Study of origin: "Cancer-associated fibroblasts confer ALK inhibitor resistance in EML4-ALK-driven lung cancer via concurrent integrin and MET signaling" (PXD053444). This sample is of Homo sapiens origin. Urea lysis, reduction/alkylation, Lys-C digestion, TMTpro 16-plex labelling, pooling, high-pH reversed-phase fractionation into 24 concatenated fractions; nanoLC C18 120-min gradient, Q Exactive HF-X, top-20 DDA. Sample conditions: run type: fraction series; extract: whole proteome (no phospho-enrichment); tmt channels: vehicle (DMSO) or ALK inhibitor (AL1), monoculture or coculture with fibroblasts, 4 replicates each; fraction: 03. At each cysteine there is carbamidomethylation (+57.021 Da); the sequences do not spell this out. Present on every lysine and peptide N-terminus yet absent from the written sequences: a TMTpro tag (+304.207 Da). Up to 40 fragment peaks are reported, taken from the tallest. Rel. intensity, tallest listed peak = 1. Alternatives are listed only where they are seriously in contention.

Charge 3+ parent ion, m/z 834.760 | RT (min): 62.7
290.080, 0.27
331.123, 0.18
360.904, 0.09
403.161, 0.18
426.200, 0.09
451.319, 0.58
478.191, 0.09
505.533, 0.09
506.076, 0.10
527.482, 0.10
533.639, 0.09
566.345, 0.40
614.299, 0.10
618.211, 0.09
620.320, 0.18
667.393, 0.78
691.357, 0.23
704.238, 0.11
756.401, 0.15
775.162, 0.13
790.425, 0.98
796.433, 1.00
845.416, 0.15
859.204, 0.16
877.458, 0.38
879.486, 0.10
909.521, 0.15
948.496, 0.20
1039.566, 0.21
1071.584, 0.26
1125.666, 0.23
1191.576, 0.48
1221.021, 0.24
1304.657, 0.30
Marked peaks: y1 +K = 451.319, y2 +D = 566.345, y3 +T = 667.393, y4 +E = 796.433, y5 +I = 909.521, b3 +EGE = 620.320, b4 +A = 691.357, b5 +V = 790.425, b6 +S = 877.458, b7 +A = 948.496, b10 +GDA = 1191.576, b11 +L = 1304.657, int CE = 290.080, int SAGD = 331.123, int LCE = 403.161
Peptide call: EGEAVSAGDALCEIETDK
Est. probability: 0.90
PTMs: only the fixed ones; Formula: C92[13C]14H174N22[15N]4O40S; Calculated monoisotopic mass: 2501.2452 Da; Backbone bonds with an ion: 12 of 17; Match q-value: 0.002; Species: Homo sapiens; Observed mass: 2501.258 Da; Order taken from the database: E1-E3, G8-A10, C12-E13